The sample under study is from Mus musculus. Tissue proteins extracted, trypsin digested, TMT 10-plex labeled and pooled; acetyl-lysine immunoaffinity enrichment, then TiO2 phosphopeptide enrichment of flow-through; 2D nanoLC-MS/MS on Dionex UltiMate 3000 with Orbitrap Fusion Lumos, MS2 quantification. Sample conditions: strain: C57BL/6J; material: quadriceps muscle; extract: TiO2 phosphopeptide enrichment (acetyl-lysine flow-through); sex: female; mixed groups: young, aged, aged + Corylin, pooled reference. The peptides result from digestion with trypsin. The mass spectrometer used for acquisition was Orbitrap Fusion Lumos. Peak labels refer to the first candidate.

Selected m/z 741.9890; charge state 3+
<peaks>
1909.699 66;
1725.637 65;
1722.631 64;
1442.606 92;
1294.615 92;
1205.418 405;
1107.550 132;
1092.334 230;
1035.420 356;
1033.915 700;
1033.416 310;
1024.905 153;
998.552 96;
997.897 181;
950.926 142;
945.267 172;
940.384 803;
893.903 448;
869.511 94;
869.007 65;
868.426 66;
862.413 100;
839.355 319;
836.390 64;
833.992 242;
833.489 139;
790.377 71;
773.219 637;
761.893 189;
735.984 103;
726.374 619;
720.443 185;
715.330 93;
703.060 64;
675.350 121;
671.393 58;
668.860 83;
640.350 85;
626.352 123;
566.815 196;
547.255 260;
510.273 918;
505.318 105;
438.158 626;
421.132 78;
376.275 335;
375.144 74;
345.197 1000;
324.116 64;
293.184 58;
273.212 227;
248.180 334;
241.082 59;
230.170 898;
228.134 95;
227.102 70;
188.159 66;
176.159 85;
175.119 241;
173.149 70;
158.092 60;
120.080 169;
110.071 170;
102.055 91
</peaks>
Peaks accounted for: y1 +R at 175.119 | y2 +C[+45.9877] at 324.116 | y3 +N at 438.158 | y6 +AC[+45.9877]D at 773.219 | y8 +GD at 945.267 | y9 +F at 1092.334 | y10 +I at 1205.418 | y12 2+ +K[+229.1629]D at 839.355 | y14 2+ +SD at 940.384 | b1 +[+229.1629]-N[+0.9840] at 345.197 | b3 +SD at 547.255 | b5 2+ +K[+229.1629]D at 510.273 | b6 2+ +I at 566.815 | b7 2+ +F at 640.350 | b8 2+ +G at 668.860 | b9 2+ +D at 726.374 | b10 2+ +A at 761.893 | b11 2+ +C[+45.9877] at 836.390 | b12 2+ +D at 893.903 | b13 2+ +N at 950.926 | y1-NH3 at 158.092 | y3-NH3 at 421.132 | precursor-H2O 3+ at 735.984 | internal-SDK[+229.1629]D at 675.350 | immonium F at 120.080 | whole tag at 230.170
Likeliest peptide: [+229.1629]-N[+0.9840]SDK[+229.1629]DIFGDAC[+45.9877]DNC[+45.9877]R
Certainty: secure
Runners-up: none
Modifications: a TMT 6/10/11-plex tag on the N-terminus, deamidation on N1, a TMT 6/10/11-plex tag on K4, methylthio (MMTS) blocking on C11 and methylthio (MMTS) blocking on C14
Elemental formula: C83[13C]8H144N22[15N]2O32S4
Calculated mass: 2222.9470 Da
Intensity explained: 62%
Backbone bonds with an ion: 12 of 14
Source protein: Thrombospondin-4 (Thbs4, Q9Z1T2)